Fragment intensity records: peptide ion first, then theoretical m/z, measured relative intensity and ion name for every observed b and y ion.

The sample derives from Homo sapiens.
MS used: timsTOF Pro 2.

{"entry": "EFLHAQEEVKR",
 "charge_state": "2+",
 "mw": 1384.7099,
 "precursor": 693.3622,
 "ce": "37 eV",
 "peaks": [[402.2823, 0.40, "y(3)"], [527.2612, 0.71, "b(4)"], [531.3250, 1.00, "y(4)"], [598.2984, 0.46, "b(5)"], [660.3675, 0.78, "y(5)"], [726.3569, 0.35, "b(6)"], [788.4261, 0.56, "y(6)"], [859.4632, 0.86, "y(7)"], [984.4421, 0.28, "b(8)"], [996.5221, 0.41, "y(8)"], [1109.6062, 0.60, "y(9)"]]}

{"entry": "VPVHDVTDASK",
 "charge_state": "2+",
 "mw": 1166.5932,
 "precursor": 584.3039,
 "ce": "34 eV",
 "peaks": [[197.1284, 0.15, "b(2)"], [234.1448, 0.39, "y(2)"], [296.1969, 0.13, "b(3)"], [305.1819, 0.46, "y(3)"], [420.2089, 0.28, "y(4)"], [433.2558, 0.14, "b(4)"], [521.2566, 0.43, "y(5)"], [548.2827, 0.75, "b(5)"], [620.3250, 0.25, "y(6)"], [647.3511, 0.12, "b(6)"], [735.3519, 1.00, "y(7)"], [748.3988, 0.05, "b(7)"], [863.4258, 0.20, "b(8)"], [872.4108, 0.92, "y(8)"], [934.4629, 0.40, "b(9)"], [971.4792, 0.40, "y(9)"], [1021.4949, 0.09, "b(10)"], [1068.5320, 0.21, "y(10)"]]}

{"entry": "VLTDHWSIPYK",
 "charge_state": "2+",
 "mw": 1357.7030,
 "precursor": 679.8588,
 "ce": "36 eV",
 "peaks": [[310.1761, 0.52, "y(2)"], [407.2289, 0.98, "y(3)"], [566.2933, 0.73, "b(5)"], [752.3726, 0.63, "b(6)"], [793.4243, 0.49, "y(6)"], [839.4046, 0.99, "b(7)"], [930.4832, 0.47, "y(7)"], [952.4887, 0.51, "b(8)"], [1045.5101, 0.67, "y(8)"], [1146.5579, 1.00, "y(9)"]]}

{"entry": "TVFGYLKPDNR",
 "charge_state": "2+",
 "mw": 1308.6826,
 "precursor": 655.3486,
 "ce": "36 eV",
 "peaks": [[289.1619, 0.83, "y(2)"], [405.2133, 0.15, "b(4)"], [501.2416, 0.88, "y(4)"], [568.2766, 0.81, "b(5)"], [629.3365, 1.00, "y(5)"], [742.4206, 0.68, "y(6)"], [905.4839, 0.09, "y(7)"], [906.5084, 0.46, "b(8)"], [962.5054, 0.60, "y(8)"], [1021.5353, 0.51, "b(9)"], [1109.5739, 0.61, "y(9)"], [1208.6422, 0.53, "y(10)"]]}

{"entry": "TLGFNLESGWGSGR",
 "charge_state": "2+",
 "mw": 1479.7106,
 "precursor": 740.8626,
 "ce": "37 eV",
 "peaks": [[215.1390, 0.50, "b(2)"], [232.1404, 0.46, "y(2)"], [272.1605, 0.83, "b(3)"], [376.1939, 0.26, "y(4)"], [533.2719, 0.26, "b(5)"], [562.2732, 0.46, "y(5)"], [619.2947, 0.38, "y(6)"], [646.3559, 0.18, "b(6)"], [706.3267, 1.00, "y(7)"], [775.3985, 0.14, "b(7)"], [835.3693, 0.62, "y(8)"], [948.4534, 0.35, "y(9)"], [1062.4963, 0.05, "y(10)"], [1105.5312, 0.45, "b(10)"], [1209.5647, 0.21, "y(11)"], [1249.5848, 0.32, "b(12)"], [1266.5862, 0.37, "y(12)"]]}

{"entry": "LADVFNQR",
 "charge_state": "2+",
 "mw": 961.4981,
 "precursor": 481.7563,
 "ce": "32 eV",
 "peaks": [[300.1554, 0.45, "b(3)"], [564.2889, 0.36, "y(4)"], [663.3573, 0.35, "y(5)"], [778.3842, 0.91, "y(6)"], [849.4213, 1.00, "y(7)"]]}

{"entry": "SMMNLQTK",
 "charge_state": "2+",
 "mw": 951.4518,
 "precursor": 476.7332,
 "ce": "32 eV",
 "peaks": [[248.1605, 0.64, "y(2)"], [376.2191, 0.70, "y(3)"], [489.3031, 0.65, "y(4)"], [603.3461, 1.00, "y(5)"], [734.3865, 0.96, "y(6)"]]}

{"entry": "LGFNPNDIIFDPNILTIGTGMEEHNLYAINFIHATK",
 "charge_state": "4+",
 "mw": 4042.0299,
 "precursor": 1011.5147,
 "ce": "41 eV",
 "peaks": [[432.2242, 0.49, "b(4)"], [830.4519, 0.39, "y(7)"], [871.4308, 0.35, "b(8)"], [900.4574, 0.74, "y(15)++"], [943.5359, 0.32, "y(8)"], [984.5149, 0.39, "b(9)"], [994.4883, 0.44, "y(17)++"], [1014.5731, 0.36, "y(9)"], [1073.5229, 1.00, "y(19)++"], [1177.6365, 0.30, "y(10)"], [1180.5889, 0.30, "y(21)++"], [1237.1309, 0.08, "y(22)++"]]}

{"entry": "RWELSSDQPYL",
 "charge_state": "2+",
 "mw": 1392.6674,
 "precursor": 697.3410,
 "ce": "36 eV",
 "peaks": [[295.1652, 0.39, "y(2)"], [392.2180, 0.89, "y(3)"], [472.2303, 0.30, "b(3)"], [520.2766, 0.36, "y(4)"], [585.3143, 0.19, "b(4)"], [672.3464, 0.56, "b(5)"], [759.3784, 0.42, "b(6)"], [874.4053, 0.63, "b(7)"], [1002.4639, 1.00, "b(8)"], [1262.5801, 0.06, "b(10)"]]}

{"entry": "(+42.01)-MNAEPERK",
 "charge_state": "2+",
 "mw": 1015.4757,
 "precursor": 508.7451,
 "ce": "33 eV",
 "peaks": [[288.1013, 0.24, "b(2)"], [303.2139, 0.65, "y(2)"], [359.1384, 0.36, "b(3)"], [432.2565, 0.45, "y(3)"], [488.1810, 0.60, "b(4)"], [529.3093, 1.00, "y(4)"], [658.3519, 0.63, "y(5)"], [729.3890, 0.47, "y(6)"], [843.4319, 0.49, "y(7)"]]}

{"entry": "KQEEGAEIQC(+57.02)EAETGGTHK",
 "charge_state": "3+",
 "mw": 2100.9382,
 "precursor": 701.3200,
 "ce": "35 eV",
 "peaks": [[284.1717, 0.73, "y(2)"], [386.2034, 0.44, "b(3)"], [499.2623, 0.25, "y(5)"], [545.2351, 0.63, "y(10)++"], [572.2675, 0.69, "b(5)"], [587.2639, 0.58, "b(10)++"], [600.3100, 0.31, "y(6)"], [609.2644, 0.43, "y(11)++"], [643.3046, 0.91, "b(6)"], [651.7852, 0.49, "b(11)++"], [665.8065, 0.40, "y(12)++"], [687.3037, 0.69, "b(12)++"], [729.3526, 0.52, "y(7)"], [772.3472, 1.00, "b(7)"], [800.3897, 0.89, "y(8)"], [859.3703, 0.45, "b(16)++"], [885.4312, 0.79, "b(8)"], [929.4323, 0.28, "y(9)"], [978.4236, 0.26, "b(18)++"], [1013.4898, 0.33, "b(9)"], [1089.4629, 0.62, "y(10)"], [1217.5215, 0.60, "y(11)"], [1302.5631, 0.35, "b(11)"], [1330.6056, 0.39, "y(12)"]]}

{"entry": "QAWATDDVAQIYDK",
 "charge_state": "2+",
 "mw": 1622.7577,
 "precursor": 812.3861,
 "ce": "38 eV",
 "peaks": [[262.1397, 0.38, "y(2)"], [386.1823, 0.79, "b(3)"], [425.2031, 0.60, "y(3)"], [457.2194, 0.81, "b(4)"], [538.2872, 0.46, "y(4)"], [558.2671, 0.28, "b(5)"], [666.3457, 0.42, "y(5)"], [737.3828, 1.00, "y(6)"], [788.3210, 0.18, "b(7)"], [836.4512, 0.34, "y(7)"], [887.3894, 0.15, "b(8)"], [951.4782, 0.25, "y(8)"], [1066.5051, 0.28, "y(9)"], [1167.5529, 0.43, "y(10)"], [1238.5900, 0.16, "y(11)"], [1424.6692, 0.32, "y(12)"]]}

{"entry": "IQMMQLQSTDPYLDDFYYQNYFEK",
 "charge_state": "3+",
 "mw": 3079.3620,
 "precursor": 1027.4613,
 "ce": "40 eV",
 "peaks": [[373.1904, 0.08, "b(3)"], [504.2309, 0.46, "b(4)"], [632.2895, 0.32, "b(5)"], [700.3301, 0.33, "y(5)"], [745.3735, 0.35, "b(6)"], [873.4321, 0.38, "b(7)"], [952.9225, 1.00, "y(14)++"], [960.4641, 0.18, "b(8)"], [991.4520, 0.12, "y(7)"], [1061.5118, 0.06, "b(9)"], [1154.5153, 0.16, "y(8)"], [1301.5837, 0.33, "y(9)"], [1436.6549, 0.16, "b(12)"]]}